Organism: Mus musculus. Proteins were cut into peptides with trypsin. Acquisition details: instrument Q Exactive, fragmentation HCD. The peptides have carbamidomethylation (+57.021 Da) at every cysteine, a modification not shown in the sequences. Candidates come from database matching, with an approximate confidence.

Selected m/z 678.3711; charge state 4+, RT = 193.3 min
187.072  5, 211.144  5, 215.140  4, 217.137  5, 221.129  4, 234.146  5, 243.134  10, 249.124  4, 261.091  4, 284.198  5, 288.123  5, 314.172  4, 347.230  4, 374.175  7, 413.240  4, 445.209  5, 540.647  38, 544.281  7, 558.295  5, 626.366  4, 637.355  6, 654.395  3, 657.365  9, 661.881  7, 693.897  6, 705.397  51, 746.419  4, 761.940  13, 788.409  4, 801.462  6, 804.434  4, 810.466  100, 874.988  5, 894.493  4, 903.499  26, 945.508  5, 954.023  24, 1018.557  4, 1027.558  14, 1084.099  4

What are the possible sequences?
1) VALEMLFTGEPISAQEALRHGLISK - confident, 99%

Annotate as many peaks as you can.
234.146 [y(2)], 347.230 [y(3)], 654.395 [y(6)], 626.366 [y(11)++], 661.881 [y(12)++], 705.397 [y(13)++], 761.940 [y(14)++], 810.466 [y(15)++], 540.647 [y(15)+++], 874.988 [y(16)++], 903.499 [y(17)++], 954.023 [y(18)++], 1027.558 [y(19)++], 1084.099 [y(20)++], 284.198 [b(3)], 413.240 [b(4)], 544.281 [b(5)], 657.365 [b(6)], 804.434 [b(7)], 801.462 [y(15)-H2O++], 894.493 [y(17)-H2O++], 945.508 [y(18)-NH3++], 1018.557 [y(19)-H2O++], 187.072 [internal GE], 211.144 [internal PI], 215.140 [internal LE-CO], 221.129 [internal FT-CO], 243.134 [internal LE], 249.124 [internal FT], 261.091 [internal EM], 314.172 [internal ALE], 374.175 [internal LEM], 445.209 [internal ALEM]

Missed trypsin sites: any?
Cleavage did not occur after R19; the total is 1.

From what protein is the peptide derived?
Enoyl-CoA hydratase domain-containing protein 3, mitochondrial (Echdc3, Q9D7J9), residues 198 to 222.

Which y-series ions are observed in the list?
y2, y3, y6, y11, y12, y13, y14, y15, y16, y17, y18, y19 and y20.

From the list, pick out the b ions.
b3, b4, b5, b6 and b7.